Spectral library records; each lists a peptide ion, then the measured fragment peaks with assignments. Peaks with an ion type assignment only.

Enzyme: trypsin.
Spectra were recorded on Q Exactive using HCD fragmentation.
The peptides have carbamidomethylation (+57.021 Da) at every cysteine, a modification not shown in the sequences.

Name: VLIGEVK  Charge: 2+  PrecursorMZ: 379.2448
129.1022 21 y1-H2O
130.0862 10 y1-NH3
143.1177 1 internal IG-CO
147.1125 26 y1
159.0766 1 internal GE-CO
171.1125 15 internal IG
185.1645 100 a2
187.0711 8 internal GE
199.1802 11 internal LI-CO
201.1232 3 internal EV-CO
213.1593 28 b2
227.1748 5 internal LI
228.1700 7 y2-H2O
229.1182 3 internal EV
246.1807 49 y2
284.1970 2 internal LIG
286.1390 13 internal GEV
300.1546 47 internal IGE
357.2125 8 y3-H2O
375.2222 4 y3
399.2230 12 internal IGEV
413.2391 5 internal LIGE
414.2359 2 y4-H2O
432.2443 44 y4
527.3176 2 y5-H2O
545.3282 76 y5
658.4120 27 y6
Probability correct: 0.99